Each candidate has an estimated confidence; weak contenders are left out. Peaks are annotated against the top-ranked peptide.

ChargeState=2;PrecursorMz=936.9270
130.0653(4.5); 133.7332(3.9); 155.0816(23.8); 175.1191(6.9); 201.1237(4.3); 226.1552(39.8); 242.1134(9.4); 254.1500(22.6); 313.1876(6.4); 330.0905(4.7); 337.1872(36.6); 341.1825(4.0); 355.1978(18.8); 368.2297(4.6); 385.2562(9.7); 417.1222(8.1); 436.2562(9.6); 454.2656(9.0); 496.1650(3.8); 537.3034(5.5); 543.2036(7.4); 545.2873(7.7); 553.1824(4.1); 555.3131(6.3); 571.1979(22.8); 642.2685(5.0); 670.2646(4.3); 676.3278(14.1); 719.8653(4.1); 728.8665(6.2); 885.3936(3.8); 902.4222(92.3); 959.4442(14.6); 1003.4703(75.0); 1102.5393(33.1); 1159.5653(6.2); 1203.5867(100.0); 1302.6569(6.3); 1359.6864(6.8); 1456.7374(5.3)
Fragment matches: 175.1191 = y1, 385.2562 = y3, 545.2873 = y4, 676.3278 = y5, 902.4222 = y7, 1003.4703 = y8, 1102.5393 = y9, 1203.5867 = y10, 1302.6569 = y11, 1359.6864 = y12, 1456.7374 = y13, 728.8665 = y13++, 330.0905 = b2, 417.1222 = b3, 571.1979 = b5, 670.2646 = b6, 368.2297 = y3-NH3, 885.3936 = y7-NH3, 719.8653 = y13-H2O++, 496.1650 = b4-H2O, 553.1824 = b5-H2O, 543.2036 = a5, 642.2685 = a6, 155.0816 = internal-PG, 201.1237 = internal-VT, 242.1134 = internal-SPG, 254.1500 = internal-PGV, 341.1825 = internal-SPGV, 355.1978 = internal-PGVT, 454.2656 = internal-PGVTV, 555.3131 = internal-PGVTVT
Leading candidate: C(+39.99)WSPGVTVTPEMC(+57.02)PIR
ID confidence: 0.75
Runners-up: anything else (0.25)

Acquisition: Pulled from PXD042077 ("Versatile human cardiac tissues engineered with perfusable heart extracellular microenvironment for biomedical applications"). This sample is of Sus scrofa domesticus origin. Digestion of the proteins employed trypsin. MS2 spectra: HCD, acquired on Q Exactive HF.